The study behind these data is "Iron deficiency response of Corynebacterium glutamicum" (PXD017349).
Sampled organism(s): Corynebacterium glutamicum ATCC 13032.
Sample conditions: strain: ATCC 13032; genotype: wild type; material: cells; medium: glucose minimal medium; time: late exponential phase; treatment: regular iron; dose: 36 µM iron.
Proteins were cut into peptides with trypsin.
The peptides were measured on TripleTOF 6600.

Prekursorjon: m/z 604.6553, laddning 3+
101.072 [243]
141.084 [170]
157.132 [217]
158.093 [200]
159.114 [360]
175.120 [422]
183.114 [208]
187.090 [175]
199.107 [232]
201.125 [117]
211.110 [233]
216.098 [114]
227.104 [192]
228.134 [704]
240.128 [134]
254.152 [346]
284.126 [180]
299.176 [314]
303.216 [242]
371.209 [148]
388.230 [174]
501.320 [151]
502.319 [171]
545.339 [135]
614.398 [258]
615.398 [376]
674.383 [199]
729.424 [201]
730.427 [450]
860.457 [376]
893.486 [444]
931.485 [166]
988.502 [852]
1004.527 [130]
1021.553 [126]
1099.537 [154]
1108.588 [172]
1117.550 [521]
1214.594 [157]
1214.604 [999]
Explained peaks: y1-17 (158.09), y1 (175.12), int(IS-18) (183.11), int(PE-28) (199.11), int(IS) (201.13), b2-17 (211.11), int(PE) (227.10), b2 (228.13), int(PEG) (284.13), b3 (299.18), y2 (303.22), y4 (545.34), y5 (674.38), y7 (860.46), y8 (931.49), y9 (988.50), y10-18 (1099.54), y10 (1117.55), y11 (1214.60)
Likeliest peptide: INAISVPEGAGEELEKR
P(correct): 99%
Modified residues: none
Molecular formula: C77H130N22O28
Calculated monoisotopic mass: 1810.9425 Da
Precursor error: +0.9 ppm
Share of listed intensity explained: 58%
Cleavages seen: 11 of 16
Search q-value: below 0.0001
From protein: Uncharacterized enzyme involved in biosynthesis of extracellular polysaccharides (Cgl2991, Q8NLF1)
Protein positions: 6-22
Protein's organism: Corynebacterium glutamicum
Precursor neutral mass: 1810.944 Da
Residues whose order the peaks leave open: I1-N2, I4-V6, G11-E12, L14-E15